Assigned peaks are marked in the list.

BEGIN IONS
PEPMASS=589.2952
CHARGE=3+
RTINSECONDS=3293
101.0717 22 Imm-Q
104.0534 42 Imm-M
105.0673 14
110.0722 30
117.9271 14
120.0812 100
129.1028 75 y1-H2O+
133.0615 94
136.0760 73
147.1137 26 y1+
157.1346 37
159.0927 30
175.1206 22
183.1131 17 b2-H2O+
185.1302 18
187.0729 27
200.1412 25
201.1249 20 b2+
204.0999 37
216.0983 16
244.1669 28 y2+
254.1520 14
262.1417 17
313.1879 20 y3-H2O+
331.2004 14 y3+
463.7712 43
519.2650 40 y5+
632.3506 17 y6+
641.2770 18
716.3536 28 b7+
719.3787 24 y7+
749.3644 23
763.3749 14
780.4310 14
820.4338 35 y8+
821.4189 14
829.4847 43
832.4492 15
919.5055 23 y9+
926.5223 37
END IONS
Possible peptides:
1. VTQMANAMVTSLGMSPK (99%)
Mods: none | Chemical formula: C73H128N20O24S3 | Explained intensity: 35% | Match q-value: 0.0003 | Protein match: Mitochondrial inner membrane m-AAA protease component YTA10 (AFG3, P39925) | Protein positions: 638-654 | Order not fixed by the main ion series: V1-T2, Q3-A7, G13-M14

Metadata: Sample origin: Saccharomyces cerevisiae. The study screens AMPylated (and phosphorylated) proteins in yeast mitochondria from wild-type cells and cells lacking the SelO-family AMPylase Fmp40. Percoll-purified mitochondria from both strains were analysed label-free, alongside Trx3-myc pull-downs from both backgrounds. A role for Atp16 serine 29 modification in ATP synthase coupling was then tested with point mutants. Conditions of this sample: material: mitochondria; genotype: fmp40 deletion; method: Orbitrap Exploris 480, DDA positive mode. Protease: trypsin. Acquired with HCD fragmentation.